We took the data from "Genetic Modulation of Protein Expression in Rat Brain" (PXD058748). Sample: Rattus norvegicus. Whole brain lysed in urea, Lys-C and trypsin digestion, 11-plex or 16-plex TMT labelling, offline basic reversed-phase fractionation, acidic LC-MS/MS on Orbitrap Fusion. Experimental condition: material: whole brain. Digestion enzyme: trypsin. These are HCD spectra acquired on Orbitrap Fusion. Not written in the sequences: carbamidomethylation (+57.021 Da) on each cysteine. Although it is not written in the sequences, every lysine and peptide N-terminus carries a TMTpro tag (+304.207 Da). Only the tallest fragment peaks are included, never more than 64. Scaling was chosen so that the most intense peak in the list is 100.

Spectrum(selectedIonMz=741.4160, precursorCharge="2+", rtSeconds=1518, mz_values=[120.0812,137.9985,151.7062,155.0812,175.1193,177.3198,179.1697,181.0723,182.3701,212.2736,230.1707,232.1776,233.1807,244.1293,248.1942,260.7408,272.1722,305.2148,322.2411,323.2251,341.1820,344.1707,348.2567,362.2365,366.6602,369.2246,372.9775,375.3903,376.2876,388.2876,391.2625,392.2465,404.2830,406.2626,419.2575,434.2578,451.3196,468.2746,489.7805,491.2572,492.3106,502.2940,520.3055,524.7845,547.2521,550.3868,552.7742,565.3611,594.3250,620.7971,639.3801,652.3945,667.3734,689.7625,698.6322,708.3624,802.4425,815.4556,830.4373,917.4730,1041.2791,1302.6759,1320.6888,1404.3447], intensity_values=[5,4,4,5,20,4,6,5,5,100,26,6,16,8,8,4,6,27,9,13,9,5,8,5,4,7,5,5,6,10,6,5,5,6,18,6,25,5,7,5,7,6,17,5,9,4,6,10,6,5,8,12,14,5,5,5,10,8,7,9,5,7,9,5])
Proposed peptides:
1. NTFYSNK - 98%
Molecular formula: C55[13C]14H106N12[15N]4O19
Monoisotopic mass: 1480.8171 Da
Error: +0.2 ppm
Annotation:
m/z 120.0812: F immonium
m/z 305.2148: whole tag
m/z 391.2625: a1
m/z 419.2575: b1
m/z 451.3196: y1
m/z 492.3106: a2
m/z 502.2940: b2-H2O
m/z 520.3055: b2
m/z 565.3611: y2
m/z 639.3801: a3
m/z 652.3945: y3
m/z 667.3734: b3
m/z 802.4425: a4
m/z 815.4556: y4
m/z 830.4373: b4
m/z 917.4730: b5